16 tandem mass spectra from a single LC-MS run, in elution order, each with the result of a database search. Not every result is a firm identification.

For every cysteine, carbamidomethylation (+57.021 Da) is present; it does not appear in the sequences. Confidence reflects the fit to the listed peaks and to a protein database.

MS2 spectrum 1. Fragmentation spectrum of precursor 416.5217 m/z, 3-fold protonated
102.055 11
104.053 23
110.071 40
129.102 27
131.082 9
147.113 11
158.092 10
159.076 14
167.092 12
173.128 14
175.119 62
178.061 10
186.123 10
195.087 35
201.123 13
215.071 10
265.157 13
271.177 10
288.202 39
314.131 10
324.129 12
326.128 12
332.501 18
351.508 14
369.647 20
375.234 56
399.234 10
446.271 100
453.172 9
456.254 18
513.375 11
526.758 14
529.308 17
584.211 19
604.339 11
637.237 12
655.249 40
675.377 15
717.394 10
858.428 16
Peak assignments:
immonium E: 102.055
immonium M: 104.053
immonium H: 110.071
int AS-CO: 131.082
y(1)-NH3: 158.092
int AS: 159.076
int GH-CO: 167.092
int SI-CO: 173.128
y(1): 175.119
int GH: 195.087
int SI: 201.123
y(2)-NH3: 271.177
y(2): 288.202
int GHE: 324.129
b(3): 326.128
y(3): 375.234
y(4): 446.271
int GHEE: 453.172
y(5)-CH4SO: 529.308
b(5): 584.211
b(6)-H2O: 637.237
b(6): 655.249
y(8)-CH4SO: 858.428
Ranking:
1. MGHEEAM(+15.99)ASIR	very strong

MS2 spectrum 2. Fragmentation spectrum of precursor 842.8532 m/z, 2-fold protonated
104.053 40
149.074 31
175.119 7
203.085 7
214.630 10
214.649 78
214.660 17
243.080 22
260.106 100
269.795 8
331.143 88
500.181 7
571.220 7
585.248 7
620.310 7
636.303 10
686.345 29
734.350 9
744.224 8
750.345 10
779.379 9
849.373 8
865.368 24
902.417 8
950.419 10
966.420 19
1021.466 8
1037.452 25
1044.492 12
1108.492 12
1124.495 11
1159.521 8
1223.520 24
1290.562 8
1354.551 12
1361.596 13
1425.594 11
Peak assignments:
immonium M: 104.053
int AM: 203.085
b(2)-NH3: 243.080
b(2): 260.106
b(3): 331.143
y(6): 636.303
y(7)-CH4SO: 686.345
y(7): 750.345
y(8): 865.368
y(9)-CH4SO: 902.417
y(9): 966.420
y(10): 1037.452
y(11)-CH4SO: 1044.492
y(11): 1108.492
y(12)-CH4SO: 1159.521
y(12): 1223.520
y(13)-CH4SO: 1290.562
y(13): 1354.551
y(14)-CH4SO: 1361.596
y(14): 1425.594
Ranking:
1. MQAMDAATN(+0.98)NAGDM(+15.99)VK	strong
2. MQAMDAATNN(+0.98)AGDM(+15.99)VK	very weak
Too few site-determining ions to place the modification firmly.

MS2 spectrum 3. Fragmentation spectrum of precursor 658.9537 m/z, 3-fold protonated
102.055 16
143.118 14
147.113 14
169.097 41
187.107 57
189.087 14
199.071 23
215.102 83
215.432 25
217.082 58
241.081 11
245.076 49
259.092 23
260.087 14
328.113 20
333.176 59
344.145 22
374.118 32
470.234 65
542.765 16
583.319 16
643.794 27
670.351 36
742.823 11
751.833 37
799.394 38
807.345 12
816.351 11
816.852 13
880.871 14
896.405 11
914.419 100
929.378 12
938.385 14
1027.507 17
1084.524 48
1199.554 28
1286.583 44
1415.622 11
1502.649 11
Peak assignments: no ion series assigned
Ranking: not identified

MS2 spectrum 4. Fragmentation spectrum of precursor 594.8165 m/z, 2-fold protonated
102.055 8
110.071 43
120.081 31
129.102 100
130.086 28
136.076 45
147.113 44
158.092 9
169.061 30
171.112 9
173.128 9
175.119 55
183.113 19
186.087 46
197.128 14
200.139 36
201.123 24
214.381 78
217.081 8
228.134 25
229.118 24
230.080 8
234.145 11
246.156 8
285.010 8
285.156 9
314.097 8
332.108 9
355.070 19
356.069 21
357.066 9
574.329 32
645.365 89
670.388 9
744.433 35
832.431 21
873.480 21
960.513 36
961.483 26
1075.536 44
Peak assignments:
immonium E: 102.055
y(1)-NH3: 158.092
y(1): 175.119
a(2): 201.123
b(2): 229.118
y(2): 246.156
int VAN: 285.156
int N(+0.98)SE-H2O: 314.097
int N(+0.98)SE: 332.108
y(5): 574.329
y(6): 645.365
y(7): 744.433
y(8): 873.480
y(9): 960.513
y(10): 1075.536
Ranking:
1. LN(+0.98)SEVANTLAR	very strong

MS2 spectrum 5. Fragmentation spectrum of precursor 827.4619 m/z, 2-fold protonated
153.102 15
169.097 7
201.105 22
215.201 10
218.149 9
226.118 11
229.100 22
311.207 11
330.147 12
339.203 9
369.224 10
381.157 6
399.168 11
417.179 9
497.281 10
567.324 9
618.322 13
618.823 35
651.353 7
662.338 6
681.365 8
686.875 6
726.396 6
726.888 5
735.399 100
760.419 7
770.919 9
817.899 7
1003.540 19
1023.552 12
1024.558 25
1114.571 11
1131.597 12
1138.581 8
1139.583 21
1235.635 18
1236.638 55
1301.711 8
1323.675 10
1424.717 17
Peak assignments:
y(2): 218.149
int PAG: 226.118
int PAGI: 339.203
y(13)²⁺: 651.353
b(14)²⁺: 662.338
y(14)²⁺: 686.875
y(15)-H2O²⁺: 726.396
y(15)-NH3²⁺: 726.888
y(15)²⁺: 735.399
y(7): 760.419
y(16)²⁺: 770.919
y(10): 1003.540
y(11)-NH3: 1114.571
y(11): 1131.597
y(13): 1301.711
b(14): 1323.675
Ranking:
1. LAPAGIQGSVGKDD(+14.02)IAK	weak
2. LAPAGIQGSVGKD(+14.02)DIAK	weak
3. LAPAGIQGSVGK(+14.02)DDIAK	very weak
Too few site-determining ions to place the modification firmly.

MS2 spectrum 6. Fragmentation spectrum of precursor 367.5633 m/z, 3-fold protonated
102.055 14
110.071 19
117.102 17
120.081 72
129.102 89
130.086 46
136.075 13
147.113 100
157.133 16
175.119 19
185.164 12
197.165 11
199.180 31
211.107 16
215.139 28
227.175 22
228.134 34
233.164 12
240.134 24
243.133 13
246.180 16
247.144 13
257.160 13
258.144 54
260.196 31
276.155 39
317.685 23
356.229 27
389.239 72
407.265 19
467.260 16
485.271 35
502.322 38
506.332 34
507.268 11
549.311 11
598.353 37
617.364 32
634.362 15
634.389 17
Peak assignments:
immonium E: 102.055
y(1)-H2O: 129.102
y(1)-NH3: 130.086
y(1): 147.113
int IL-CO: 199.180
int IE-CO: 215.139
int IL: 227.175
int QV: 228.134
b(2)-H2O: 240.134
int IE: 243.133
b(2): 258.144
y(2): 276.155
y(3): 389.239
b(4)-H2O: 467.260
b(4): 485.271
y(4): 502.322
b(5): 598.353
Ranking:
1. KEQVILIEK as its M+1 isotope	moderate
2. LKNELLEIK as its M+1 isotope	very weak
The evidence is split between these peptides.

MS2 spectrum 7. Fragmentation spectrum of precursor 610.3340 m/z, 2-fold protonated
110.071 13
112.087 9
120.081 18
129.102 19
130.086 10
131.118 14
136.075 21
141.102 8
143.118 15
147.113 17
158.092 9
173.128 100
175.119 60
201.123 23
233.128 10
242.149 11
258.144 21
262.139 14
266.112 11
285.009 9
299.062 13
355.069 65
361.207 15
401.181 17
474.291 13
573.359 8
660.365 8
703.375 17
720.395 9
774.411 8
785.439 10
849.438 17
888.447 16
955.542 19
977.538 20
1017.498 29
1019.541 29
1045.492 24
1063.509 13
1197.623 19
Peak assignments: no ion series assigned
Ranking: none found

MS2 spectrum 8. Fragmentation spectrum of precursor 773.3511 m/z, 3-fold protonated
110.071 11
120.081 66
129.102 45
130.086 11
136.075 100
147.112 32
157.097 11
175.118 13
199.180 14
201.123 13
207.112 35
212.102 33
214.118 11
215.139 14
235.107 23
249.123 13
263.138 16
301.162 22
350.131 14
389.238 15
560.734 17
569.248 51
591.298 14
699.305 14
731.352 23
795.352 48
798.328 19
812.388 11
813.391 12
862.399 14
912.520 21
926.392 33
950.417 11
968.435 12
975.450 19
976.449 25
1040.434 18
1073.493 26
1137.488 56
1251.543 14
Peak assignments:
immonium F: 120.081
y(1)-H2O: 129.102
y(1)-NH3: 130.086
immonium Y: 136.075
y(1): 147.112
int GV: 157.097
a(2): 207.112
int NP: 212.102
int VN: 214.118
b(2): 235.107
int TF: 249.123
b(3): 350.131
y(3): 389.238
y(10)-NH3²⁺: 560.734
y(10)²⁺: 569.248
y(5): 591.298
y(7)-CH4SO: 731.352
y(7): 795.352
b(7): 798.328
y(8)-CH4SO: 862.399
y(8): 926.392
b(9)-H2O: 950.417
b(9): 968.435
y(9): 1040.434
y(10)-CH4SO: 1073.493
y(10): 1137.488
Ranking:
1. YADTFT(+27.99)ALGVNPNMGM(+15.99)SDLEK	weak
2. YADT(+27.99)FTALGVNPNMGM(+15.99)SDLEK	weak
Too few site-determining ions to place the modification firmly.

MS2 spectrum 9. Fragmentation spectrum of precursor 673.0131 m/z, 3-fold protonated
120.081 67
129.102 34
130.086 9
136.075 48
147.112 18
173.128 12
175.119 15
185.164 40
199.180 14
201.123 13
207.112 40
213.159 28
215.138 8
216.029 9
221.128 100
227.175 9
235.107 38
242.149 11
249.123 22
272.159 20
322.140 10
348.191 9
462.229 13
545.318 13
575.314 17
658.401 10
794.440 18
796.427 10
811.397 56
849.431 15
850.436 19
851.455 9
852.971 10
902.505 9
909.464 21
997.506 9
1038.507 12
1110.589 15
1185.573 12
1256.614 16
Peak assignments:
immonium F: 120.081
y(1)-H2O: 129.102
y(1)-NH3: 130.086
immonium Y: 136.075
y(1): 147.112
a(2): 221.128
b(2): 249.123
int TGI: 272.159
y(6): 794.440
y(7): 909.464
y(8): 1038.507
y(9): 1185.573
y(10): 1256.614
Ranking:
1. TFTGIIQAFEN(+0.98)YQDKLK	strong

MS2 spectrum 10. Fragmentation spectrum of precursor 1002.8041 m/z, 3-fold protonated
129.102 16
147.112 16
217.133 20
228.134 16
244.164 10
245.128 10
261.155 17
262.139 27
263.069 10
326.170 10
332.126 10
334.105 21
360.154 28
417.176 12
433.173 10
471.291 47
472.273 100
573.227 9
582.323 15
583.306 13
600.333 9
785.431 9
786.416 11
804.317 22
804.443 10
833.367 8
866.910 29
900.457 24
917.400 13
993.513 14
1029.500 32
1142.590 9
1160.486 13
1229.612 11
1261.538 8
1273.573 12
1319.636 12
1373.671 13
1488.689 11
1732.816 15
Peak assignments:
y(1)-H2O: 129.102
y(1): 147.112
int PF-CO: 217.133
int GGL: 228.134
int PF: 245.128
y(2): 262.139
b(2): 263.069
int PIN(+0.98): 326.170
b(3): 334.105
int PFD: 360.154
int PFDG: 417.176
b(4): 433.173
y(4): 472.273
y(5)-NH3: 583.306
y(5): 600.333
y(6): 786.416
b(8): 804.317
y(15)²⁺: 866.910
y(7): 900.457
b(9): 917.400
y(8): 1029.500
y(9): 1142.590
b(12): 1160.486
y(10): 1229.612
b(13): 1273.573
y(12): 1373.671
y(13): 1488.689
y(15): 1732.816
Ranking:
1. M(+15.99)DAVDAGQIEGGLPFDGSSIENWQPIN(+0.98)K as its M+1 isotope	strong

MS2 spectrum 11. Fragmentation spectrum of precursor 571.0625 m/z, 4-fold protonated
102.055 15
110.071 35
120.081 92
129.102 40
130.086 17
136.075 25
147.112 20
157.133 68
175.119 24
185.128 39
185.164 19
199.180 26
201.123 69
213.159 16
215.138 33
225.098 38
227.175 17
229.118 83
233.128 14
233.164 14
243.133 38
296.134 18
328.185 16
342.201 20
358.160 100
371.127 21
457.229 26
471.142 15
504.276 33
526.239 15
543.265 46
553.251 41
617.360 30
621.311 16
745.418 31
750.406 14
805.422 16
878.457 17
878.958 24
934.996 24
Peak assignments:
immonium E: 102.055
immonium H: 110.071
y(1)-H2O: 129.102
y(1)-NH3: 130.086
y(1): 147.112
a(2): 157.133
b(2): 185.128
y(14)-NH3²⁺: 805.422
y(15)²⁺: 878.457
y(15)²⁺ iso1: 878.958
y(16)²⁺: 934.996
Ranking:
1. ALVELENTEHELKE(+14.02)ALLSTK	very weak
2. ALVELENTE(+14.02)HELKEALLSTK	very weak
3. ALVELENTEHE(+14.02)LKEALLSTK	very weak
4. ALVELE(+14.02)NTEHELKEALLSTK	very weak
Too few site-determining ions to place the modification firmly.

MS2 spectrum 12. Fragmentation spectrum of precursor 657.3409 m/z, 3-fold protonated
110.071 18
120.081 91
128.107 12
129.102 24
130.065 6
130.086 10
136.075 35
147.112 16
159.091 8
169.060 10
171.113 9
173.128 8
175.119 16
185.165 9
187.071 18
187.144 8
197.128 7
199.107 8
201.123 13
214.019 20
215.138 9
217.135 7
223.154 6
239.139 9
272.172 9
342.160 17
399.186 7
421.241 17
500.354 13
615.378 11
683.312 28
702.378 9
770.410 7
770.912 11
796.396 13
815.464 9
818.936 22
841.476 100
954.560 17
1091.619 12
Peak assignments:
immonium H: 110.071
immonium F: 120.081
b(2)-H2O: 169.060
y(1): 175.119
b(2): 187.071
int PAE(+14.02)S: 399.186
y(7)²⁺: 421.241
y(5): 615.378
int PAE(+14.02)SFH: 683.312
y(13)²⁺: 770.410
y(13)²⁺ iso1: 770.912
y(14)²⁺: 818.936
y(7): 841.476
y(8): 954.560
y(9): 1091.619
Ranking:
1. EGFPAE(+14.02)SFHIPED(+14.02)VLVR	strong

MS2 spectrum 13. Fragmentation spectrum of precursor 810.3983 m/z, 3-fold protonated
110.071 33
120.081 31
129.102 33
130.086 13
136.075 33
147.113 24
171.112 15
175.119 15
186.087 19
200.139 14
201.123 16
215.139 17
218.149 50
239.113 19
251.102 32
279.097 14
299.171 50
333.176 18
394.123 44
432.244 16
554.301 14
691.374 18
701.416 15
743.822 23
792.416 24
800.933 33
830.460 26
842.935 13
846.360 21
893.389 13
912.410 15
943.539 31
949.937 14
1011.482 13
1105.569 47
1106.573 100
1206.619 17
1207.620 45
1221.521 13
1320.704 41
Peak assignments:
immonium H: 110.071
immonium F: 120.081
y(1)-H2O: 129.102
y(1)-NH3: 130.086
immonium Y: 136.075
y(1): 147.113
int GL: 171.112
y(2)-H2O: 200.139
y(2)-NH3: 201.123
int IT: 215.139
y(2): 218.149
int TH: 239.113
a(2): 251.102
b(2): 279.097
y(3): 333.176
b(3): 394.123
y(4): 432.244
y(7): 701.416
b(12)²⁺: 743.822
y(14)²⁺: 792.416
y(15)²⁺: 842.935
b(7): 846.360
b(15)²⁺: 893.389
y(9): 943.539
b(16)²⁺: 949.937
b(10): 1221.521
Ranking:
1. DYDITHTPMFHQVE(+14.02)GLVVDAK	weak

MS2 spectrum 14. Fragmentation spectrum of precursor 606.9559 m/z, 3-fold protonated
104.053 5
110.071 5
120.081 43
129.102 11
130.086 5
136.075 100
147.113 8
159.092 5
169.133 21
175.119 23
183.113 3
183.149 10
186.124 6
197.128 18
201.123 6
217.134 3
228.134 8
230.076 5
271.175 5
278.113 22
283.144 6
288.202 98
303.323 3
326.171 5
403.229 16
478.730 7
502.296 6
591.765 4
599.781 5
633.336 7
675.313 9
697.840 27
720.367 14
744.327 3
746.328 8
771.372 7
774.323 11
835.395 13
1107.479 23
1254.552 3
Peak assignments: no ion series assigned
Ranking: no confident match

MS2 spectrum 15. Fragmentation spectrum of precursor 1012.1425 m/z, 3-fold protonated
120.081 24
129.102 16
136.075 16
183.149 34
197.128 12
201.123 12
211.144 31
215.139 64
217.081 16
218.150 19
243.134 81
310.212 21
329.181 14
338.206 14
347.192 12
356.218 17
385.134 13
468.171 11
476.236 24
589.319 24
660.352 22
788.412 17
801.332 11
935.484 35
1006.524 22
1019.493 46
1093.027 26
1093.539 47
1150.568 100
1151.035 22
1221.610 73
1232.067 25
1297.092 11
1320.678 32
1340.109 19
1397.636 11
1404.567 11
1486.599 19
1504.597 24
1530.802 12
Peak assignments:
immonium F: 120.081
y(1)-H2O: 129.102
immonium Y: 136.075
int PI-CO: 183.149
y(2)-NH3: 201.123
int PI: 211.144
a(2): 215.139
int SE: 217.081
y(2): 218.150
b(2): 243.134
int PIV: 310.212
y(3)-H2O: 329.181
b(3)-H2O: 338.206
y(3): 347.192
b(3): 356.218
y(4): 476.236
y(5): 589.319
y(6): 660.352
y(7): 788.412
y(8): 935.484
y(9): 1006.524
y(20)²⁺: 1019.493
y(21)²⁺: 1093.027
y(10): 1093.539
y(11): 1150.568
y(12): 1221.610
y(23)²⁺: 1232.067
y(13): 1320.678
y(25)²⁺: 1340.109
b(13)-H2O: 1486.599
b(13): 1504.597
y(15): 1530.802
Ranking:
1. ELLSEYDFPGDDTPIVAGSAFQALEEAK with a sodium ion in place of a proton (+21.982 Da) (unlocalised)	strong

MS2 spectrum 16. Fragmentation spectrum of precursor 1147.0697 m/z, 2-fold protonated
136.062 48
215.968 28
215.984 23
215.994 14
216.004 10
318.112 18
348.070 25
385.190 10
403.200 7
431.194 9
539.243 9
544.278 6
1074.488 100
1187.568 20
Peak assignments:
b(3): 318.112
a(4): 403.200
b(4): 431.194
y(4): 539.243
b(5): 544.278
y(9): 1074.488
y(10): 1187.568
Ranking:
1. EMGILTLM(+15.99)SLIPFGSFYNDK as its M+1 isotope	strong

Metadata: Metaproteogenomic study of filamentous chemosynthetic microbial biofilms at a shallow-water CO2/H2S gas vent, comparing a young biofilm (grown 4 days on glass slides) with an established filament community on rocks. One sample of each stage was analysed by label-free metaproteomics, with metagenomes used for protein identification. The sample: organism: microbial mat metagenome (Epsilon- and Gammaproteobacteria); material: filamentous microbial biofilm; setting: shallow-water marine gas vent, about 3 m depth; extract: total protein, Laemmli buffer and urea, in-gel trypsin digest; method: label-free nanoLC-MS/MS, C18, Q Exactive HF, data-dependent acquisition. Digestion protease: trypsin.